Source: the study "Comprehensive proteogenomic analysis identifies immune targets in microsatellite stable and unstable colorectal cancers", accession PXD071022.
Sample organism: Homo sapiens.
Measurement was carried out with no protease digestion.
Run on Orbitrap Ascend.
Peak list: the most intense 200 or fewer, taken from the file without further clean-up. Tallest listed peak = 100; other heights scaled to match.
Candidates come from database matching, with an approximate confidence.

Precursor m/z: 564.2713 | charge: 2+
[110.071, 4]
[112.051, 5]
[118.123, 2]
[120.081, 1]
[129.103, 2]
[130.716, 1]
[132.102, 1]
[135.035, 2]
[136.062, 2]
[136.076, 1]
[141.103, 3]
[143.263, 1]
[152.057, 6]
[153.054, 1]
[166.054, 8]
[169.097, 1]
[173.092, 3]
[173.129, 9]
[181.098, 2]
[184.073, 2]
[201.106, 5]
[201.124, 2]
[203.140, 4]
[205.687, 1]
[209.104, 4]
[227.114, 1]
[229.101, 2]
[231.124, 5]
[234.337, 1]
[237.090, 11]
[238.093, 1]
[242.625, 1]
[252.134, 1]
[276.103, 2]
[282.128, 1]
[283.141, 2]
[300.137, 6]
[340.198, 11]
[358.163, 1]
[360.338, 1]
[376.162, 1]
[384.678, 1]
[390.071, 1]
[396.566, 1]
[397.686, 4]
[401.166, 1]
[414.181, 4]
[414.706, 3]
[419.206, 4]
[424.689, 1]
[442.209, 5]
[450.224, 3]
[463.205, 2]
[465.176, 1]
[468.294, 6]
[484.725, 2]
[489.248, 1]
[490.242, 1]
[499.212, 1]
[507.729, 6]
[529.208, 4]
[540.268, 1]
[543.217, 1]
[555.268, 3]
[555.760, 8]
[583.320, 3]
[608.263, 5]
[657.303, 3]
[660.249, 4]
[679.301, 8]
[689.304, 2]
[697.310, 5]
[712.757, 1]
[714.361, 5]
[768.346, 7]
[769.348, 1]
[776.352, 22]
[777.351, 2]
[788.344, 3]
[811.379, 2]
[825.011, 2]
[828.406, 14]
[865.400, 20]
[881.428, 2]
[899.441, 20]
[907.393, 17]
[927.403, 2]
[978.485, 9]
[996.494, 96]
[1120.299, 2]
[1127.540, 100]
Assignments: {"110.071": "immonium H", "132.102": "y1", "141.103": "int. PA-CO", "169.097": "int. PA", "201.106": "a2", "203.140": "y2", "209.104": "int. HA", "229.101": "b2", "282.128": "b3-H2O", "283.141": "int. PAN", "300.137": "b3", "340.198": "y3", "414.181": "b4", "414.706": "y7++", "450.224": "y8++", "463.205": "b8++", "468.294": "y4", "490.242": "y9-NH3++", "529.208": "int. PANMD", "555.268": "precursor-H2O++", "555.760": "precursor-NH3++", "583.320": "y5", "657.303": "int. PANMDK", "660.249": "b6", "714.361": "y6", "788.344": "b7", "811.379": "y7-NH3", "828.406": "y7", "881.428": "y8-H2O", "899.441": "y8", "907.393": "b8-H2O", "978.485": "y9-H2O", "996.494": "y9", "1127.540": "precursor"}
ID: MPANMDKHAL
Chance of being right: 99%
Modifications: none | Formula: C47H78N14O14S2 | Theoretical neutral mass: 1126.5263 Da | Share of listed intensity explained: 66% | Bond coverage: 9 of 9 | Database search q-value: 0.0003 | Taxon: Homo sapiens | Residues whose order the peaks leave open: none